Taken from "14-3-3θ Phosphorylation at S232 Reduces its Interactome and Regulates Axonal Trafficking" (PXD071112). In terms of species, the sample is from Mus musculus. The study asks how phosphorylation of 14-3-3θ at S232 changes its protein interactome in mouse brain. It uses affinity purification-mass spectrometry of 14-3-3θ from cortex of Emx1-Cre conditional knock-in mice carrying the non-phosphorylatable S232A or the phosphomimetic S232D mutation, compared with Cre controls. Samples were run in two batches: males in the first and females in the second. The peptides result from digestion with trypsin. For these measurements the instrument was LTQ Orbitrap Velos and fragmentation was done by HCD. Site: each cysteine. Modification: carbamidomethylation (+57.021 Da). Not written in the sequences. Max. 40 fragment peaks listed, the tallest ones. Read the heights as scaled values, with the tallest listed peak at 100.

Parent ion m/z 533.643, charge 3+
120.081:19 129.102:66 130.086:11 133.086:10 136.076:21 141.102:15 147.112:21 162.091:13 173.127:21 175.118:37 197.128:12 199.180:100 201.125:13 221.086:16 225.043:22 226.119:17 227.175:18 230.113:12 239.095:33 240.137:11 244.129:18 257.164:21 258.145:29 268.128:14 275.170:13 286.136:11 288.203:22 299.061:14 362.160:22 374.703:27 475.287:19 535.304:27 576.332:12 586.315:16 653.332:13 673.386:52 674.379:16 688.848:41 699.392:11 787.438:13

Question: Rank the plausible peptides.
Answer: IIDKTQLNPTSLQK
Estimated probability: 99%
Also possible: none found

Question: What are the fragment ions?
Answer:
129.102,y(1)-H2O
130.086,y(1)-NH3
147.112,y(1)
199.180,a(2)
227.175,b(2)
258.145,y(2)-NH3
275.170,y(2)
475.287,y(4)
576.332,y(5)
673.386,y(6)
699.392,b(6)
787.438,y(7)